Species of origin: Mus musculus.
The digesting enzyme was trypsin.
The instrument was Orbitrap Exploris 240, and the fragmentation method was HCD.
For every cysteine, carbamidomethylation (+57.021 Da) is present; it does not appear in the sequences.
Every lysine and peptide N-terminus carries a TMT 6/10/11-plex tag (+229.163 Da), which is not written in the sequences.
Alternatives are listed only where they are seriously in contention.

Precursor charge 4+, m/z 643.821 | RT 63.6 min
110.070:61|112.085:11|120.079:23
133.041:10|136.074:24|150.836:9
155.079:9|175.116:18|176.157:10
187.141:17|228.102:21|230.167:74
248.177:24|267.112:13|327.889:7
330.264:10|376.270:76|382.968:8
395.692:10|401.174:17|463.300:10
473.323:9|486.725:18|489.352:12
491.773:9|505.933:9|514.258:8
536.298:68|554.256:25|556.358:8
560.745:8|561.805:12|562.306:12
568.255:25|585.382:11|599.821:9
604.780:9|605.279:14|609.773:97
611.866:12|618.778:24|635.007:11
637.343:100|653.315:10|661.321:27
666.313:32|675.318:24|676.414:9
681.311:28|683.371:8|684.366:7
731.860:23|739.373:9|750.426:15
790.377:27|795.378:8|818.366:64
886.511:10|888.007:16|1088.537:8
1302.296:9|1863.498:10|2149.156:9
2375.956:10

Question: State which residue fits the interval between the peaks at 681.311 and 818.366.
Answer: The interval measures 137.055 and matches histidine (H), residue mass 137.059.

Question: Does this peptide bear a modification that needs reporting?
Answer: No, there is none to report.

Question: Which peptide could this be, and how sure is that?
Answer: YQCHPGYTLLGSDTLTCK
Confidence: 99%
Alternative assignments: -

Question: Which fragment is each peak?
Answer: [(110.070, "immonium H"), (133.041, "immonium C(cam)"), (136.074, "immonium Y"), (155.079, "PG internal"), (230.167, "tag ion"), (376.270, "y1"), (401.174, "b4-NH3++"), (486.725, "b6++"), (536.298, "y2"), (568.255, "b7++"), (609.773, "b8-H2O++"), (618.778, "b8++"), (637.343, "y3"), (653.315, "a3"), (666.313, "b9-H2O++"), (675.318, "b9++"), (681.311, "b3"), (731.860, "b10++"), (750.426, "y4"), (790.377, "a4"), (795.378, "b12-NH3++"), (818.366, "b4")]